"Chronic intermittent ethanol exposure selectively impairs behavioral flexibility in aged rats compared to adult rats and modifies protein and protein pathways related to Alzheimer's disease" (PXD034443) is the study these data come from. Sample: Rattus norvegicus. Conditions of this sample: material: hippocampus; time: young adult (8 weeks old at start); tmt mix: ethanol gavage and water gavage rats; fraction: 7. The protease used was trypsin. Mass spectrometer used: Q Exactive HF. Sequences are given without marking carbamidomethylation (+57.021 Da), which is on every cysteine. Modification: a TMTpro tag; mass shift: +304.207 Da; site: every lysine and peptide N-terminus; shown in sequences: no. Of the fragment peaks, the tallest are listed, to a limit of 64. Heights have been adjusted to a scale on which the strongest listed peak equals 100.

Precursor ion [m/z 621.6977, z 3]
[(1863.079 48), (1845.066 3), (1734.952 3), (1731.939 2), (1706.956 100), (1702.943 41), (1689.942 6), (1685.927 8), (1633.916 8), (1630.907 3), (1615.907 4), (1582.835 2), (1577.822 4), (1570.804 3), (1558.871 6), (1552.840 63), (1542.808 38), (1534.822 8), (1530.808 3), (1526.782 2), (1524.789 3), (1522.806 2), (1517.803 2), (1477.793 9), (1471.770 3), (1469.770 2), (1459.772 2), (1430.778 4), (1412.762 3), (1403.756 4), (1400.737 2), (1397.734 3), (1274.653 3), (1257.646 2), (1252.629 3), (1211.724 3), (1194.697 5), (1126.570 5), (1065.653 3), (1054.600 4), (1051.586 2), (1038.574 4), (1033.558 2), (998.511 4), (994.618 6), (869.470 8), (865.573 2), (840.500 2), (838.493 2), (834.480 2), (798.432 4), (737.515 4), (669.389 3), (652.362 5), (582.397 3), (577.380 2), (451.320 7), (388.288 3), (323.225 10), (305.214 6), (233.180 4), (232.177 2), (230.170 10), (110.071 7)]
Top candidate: KQEAEW(diox)K
Confidence: 40%
Lower-ranked matches: something else 60%
Neutral mass: 1862.071 Da
Ions assigned:
ion	m/z
whole tag	305.214
y1	451.320
y2-NH3	652.362
y2	669.389
b1	737.515
y3	798.432
b2	865.573
y4	869.470
b3	994.618
y5	998.511
b4	1065.653
y6	1126.570
b5	1194.697
b6	1412.762
precursor	1863.079